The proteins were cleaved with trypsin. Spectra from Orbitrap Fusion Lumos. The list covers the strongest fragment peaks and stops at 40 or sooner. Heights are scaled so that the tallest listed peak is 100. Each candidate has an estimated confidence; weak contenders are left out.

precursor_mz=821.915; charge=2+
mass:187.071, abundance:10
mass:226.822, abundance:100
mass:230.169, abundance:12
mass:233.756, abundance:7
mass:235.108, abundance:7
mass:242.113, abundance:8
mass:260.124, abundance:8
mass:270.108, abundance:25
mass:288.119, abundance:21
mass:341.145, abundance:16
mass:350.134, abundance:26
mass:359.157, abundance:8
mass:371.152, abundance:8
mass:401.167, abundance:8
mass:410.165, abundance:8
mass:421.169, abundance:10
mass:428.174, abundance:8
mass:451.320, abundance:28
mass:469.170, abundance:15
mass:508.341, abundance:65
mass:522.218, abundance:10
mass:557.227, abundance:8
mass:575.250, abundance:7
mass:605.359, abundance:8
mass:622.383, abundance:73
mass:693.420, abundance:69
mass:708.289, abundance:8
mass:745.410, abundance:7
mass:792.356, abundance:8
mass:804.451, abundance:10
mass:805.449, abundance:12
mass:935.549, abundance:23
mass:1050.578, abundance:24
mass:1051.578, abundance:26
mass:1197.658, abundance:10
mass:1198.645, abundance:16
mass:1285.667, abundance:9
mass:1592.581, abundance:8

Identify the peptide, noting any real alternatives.
1) GETASFDIEANGK(tmtpro) (0.99)

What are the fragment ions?
y(1)+ (451.320) | y(2)+ (508.341) | y(3)+ (622.383) | y(4)+ (693.420) | y(6)+ (935.549) | y(7)+ (1050.578) | y(8)+ (1197.658) | b(2)+ (187.071) | b(3)+ (288.119) | b(4)+ (359.157) | b(7)+ (708.289) | y(3)-NH3+ (605.359) | y(5)-H2O+ (804.451) | b(3)-H2O+ (270.108) | b(4)-H2O+ (341.145) | b(5)-H2O+ (428.174) | b(6)-H2O+ (575.250) | a(3)+ (260.124) | int(SF) (235.108) | int(SFD) (350.134) | int(ASFD) (421.169) | y(7)+ 13C (1051.578)

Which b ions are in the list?
b2, b3, b4 and b7.

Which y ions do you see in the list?
y1, y2, y3, y4, y6, y7 and y8.

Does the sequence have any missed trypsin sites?
It has none.

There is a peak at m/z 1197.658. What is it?
The annotation at m/z 1197.658 is y(8)+, which stands for the last 8 residues (FDIEANGK), charge 1+.